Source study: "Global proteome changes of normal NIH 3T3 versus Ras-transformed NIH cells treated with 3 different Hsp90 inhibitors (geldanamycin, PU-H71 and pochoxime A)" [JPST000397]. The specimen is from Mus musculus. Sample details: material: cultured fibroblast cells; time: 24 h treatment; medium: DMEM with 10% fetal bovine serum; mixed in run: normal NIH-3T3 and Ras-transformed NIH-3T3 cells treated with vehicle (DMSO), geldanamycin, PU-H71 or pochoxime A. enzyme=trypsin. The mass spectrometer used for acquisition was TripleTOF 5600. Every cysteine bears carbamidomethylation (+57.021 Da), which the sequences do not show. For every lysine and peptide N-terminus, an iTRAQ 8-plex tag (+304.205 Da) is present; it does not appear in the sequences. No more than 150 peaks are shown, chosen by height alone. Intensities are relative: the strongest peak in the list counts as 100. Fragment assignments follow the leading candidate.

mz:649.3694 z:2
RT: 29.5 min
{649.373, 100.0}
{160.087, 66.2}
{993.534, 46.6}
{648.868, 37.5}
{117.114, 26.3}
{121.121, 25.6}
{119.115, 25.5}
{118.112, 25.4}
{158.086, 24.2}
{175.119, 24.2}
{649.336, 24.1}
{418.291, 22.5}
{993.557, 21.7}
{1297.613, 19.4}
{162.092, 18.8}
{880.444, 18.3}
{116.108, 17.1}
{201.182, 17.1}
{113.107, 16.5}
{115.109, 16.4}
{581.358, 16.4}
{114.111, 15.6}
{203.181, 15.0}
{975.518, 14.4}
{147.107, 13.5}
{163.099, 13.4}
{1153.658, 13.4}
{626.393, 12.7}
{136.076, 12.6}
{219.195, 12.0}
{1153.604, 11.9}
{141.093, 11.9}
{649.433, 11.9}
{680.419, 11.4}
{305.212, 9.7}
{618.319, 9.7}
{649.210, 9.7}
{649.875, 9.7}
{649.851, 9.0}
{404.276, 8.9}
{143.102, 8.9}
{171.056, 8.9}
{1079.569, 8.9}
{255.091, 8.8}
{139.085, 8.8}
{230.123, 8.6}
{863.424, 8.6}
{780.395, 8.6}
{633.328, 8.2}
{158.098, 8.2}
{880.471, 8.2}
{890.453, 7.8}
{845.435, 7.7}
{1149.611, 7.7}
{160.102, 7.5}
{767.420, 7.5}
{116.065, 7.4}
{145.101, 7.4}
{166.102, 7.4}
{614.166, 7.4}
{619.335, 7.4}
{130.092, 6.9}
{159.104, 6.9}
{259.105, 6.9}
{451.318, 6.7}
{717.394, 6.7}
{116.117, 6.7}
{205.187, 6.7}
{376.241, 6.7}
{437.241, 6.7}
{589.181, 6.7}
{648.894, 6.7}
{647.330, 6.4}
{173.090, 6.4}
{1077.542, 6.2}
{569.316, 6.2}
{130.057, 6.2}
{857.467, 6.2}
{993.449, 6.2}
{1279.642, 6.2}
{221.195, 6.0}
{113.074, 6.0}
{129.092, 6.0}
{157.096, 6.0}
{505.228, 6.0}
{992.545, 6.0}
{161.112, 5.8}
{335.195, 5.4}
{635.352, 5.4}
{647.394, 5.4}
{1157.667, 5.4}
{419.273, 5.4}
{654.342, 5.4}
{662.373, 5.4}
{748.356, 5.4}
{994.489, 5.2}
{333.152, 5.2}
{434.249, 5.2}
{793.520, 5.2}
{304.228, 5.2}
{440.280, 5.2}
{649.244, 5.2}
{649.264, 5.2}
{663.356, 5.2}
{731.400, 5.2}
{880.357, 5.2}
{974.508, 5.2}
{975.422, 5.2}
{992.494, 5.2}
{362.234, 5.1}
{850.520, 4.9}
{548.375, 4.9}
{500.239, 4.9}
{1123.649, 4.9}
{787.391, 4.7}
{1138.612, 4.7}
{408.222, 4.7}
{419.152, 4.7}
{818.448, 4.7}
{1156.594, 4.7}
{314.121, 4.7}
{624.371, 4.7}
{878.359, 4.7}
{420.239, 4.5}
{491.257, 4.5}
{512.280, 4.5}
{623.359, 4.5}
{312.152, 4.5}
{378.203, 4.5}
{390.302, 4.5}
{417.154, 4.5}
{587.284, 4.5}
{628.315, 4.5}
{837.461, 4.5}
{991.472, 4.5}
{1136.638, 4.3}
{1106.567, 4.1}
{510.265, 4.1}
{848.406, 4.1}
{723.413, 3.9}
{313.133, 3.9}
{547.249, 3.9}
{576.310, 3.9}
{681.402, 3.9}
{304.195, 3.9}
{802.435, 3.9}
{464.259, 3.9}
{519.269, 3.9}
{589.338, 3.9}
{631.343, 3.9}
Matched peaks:
175.119 → y(1) +R
505.228 → y(5)
618.319 → y(6) +I
717.394 → y(7) +V
880.444 → y(8) +Y
418.291 → b(1) +L
581.358 → b(2) +Y
680.419 → b(3) +V
793.520 → b(4) +I
850.520 → b(5) +G
1123.649 → b(8) +TGD
863.424 → y(8)-NH3
390.302 → a(1)
649.373 → precursor++
136.076 → imm(Y)
305.212 → whole tag
113.107 → reporter
114.111 → reporter
115.109 → reporter
116.108 → reporter
116.117 → reporter
117.114 → reporter
118.112 → reporter
119.115 → reporter
121.121 → reporter
649.875 → precursor++ iso1
Rank 1: LYVIGTGDR
Estimated confidence: 0.99
Next best: none close
Chemical formula: C51[13C]7H96N15[15N]O17
Precursor error: -7.9 ppm
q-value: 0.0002
From protein: NudC domain-containing protein 1 (Nudcd1, Q6PIP5)
Protein positions: 135-143
Organism: Mus musculus
Precursor neutral mass: 1296.724 Da